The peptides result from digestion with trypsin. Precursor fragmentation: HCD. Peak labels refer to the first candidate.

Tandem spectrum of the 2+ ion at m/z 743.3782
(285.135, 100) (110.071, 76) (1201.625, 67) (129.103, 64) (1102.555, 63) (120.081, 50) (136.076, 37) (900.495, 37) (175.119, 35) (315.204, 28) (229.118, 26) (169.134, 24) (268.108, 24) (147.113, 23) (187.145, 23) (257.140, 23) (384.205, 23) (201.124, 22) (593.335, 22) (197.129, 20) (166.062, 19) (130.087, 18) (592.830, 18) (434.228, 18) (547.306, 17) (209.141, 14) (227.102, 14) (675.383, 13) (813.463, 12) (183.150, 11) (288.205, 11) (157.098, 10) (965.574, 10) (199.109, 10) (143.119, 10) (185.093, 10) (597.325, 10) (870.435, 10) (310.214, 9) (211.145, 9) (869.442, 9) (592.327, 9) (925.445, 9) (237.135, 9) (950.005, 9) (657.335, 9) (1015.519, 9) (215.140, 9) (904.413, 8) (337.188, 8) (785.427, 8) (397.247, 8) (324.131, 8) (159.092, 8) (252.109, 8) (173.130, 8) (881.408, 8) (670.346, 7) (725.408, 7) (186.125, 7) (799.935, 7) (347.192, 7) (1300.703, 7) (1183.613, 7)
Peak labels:
175.119,y1 +R
288.205,y2 +L
813.463,y6
900.495,y7 +S
1015.519,y8 +D
1102.555,y9 +S
1201.625,y10 +V
285.135,b2 +FH
384.205,b3 +V
1183.613,y10-H2O
257.140,a2
157.098,SP-CO internal
185.093,SP internal
209.141,HV-CO internal
237.135,HV internal
110.071,immonium H
120.081,immonium F
159.092,immonium W
Peptide candidates:
#1 FHVSDSPWEILR (0.99)
Modifications: none
Share of listed intensity explained: 46%
Precursor neutral mass: 1484.742 Da